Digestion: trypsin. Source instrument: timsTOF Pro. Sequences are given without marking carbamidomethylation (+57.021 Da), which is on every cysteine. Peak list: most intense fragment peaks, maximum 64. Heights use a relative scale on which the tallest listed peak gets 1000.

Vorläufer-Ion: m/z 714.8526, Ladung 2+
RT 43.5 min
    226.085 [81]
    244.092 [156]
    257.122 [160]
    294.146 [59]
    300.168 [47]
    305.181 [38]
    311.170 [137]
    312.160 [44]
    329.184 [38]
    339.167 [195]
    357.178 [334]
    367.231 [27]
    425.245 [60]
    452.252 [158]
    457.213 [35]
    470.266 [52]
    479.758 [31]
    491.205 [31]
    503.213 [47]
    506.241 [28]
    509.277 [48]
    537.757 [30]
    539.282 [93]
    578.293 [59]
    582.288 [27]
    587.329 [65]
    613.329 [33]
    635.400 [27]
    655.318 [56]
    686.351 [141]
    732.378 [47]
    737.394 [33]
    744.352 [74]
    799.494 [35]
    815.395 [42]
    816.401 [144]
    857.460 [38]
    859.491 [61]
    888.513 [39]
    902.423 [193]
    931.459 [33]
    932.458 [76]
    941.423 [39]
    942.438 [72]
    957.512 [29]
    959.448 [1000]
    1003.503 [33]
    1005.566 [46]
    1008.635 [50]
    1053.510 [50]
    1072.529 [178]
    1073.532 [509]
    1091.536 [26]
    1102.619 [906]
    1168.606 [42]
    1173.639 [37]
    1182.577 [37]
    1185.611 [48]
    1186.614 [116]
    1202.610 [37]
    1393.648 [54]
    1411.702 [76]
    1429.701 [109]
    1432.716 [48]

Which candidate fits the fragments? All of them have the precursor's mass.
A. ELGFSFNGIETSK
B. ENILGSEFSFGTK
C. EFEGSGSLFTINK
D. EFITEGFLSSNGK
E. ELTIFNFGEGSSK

B, peptide ENILGSEFSFGTK. Matched ions (b and y): 0 for A, 12 for B, 0 for C, 0 for D and 0 for E.

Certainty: confident
Explained peaks: [(226.085, "b(2)-18"), (244.092, "b(2)"), (305.181, "y(3)"), (329.184, "a(3)"), (339.167, "b(3)-18"), (357.178, "b(3)"), (452.252, "y(4)"), (470.266, "b(4)"), (509.277, "b(5)-18"), (539.282, "y(5)"), (686.351, "y(6)"), (815.395, "y(7)"), (902.423, "y(8)"), (941.423, "y(9)-18"), (959.448, "y(9)"), (1072.529, "y(10)"), (1168.606, "y(11)-17"), (1185.611, "y(11)")]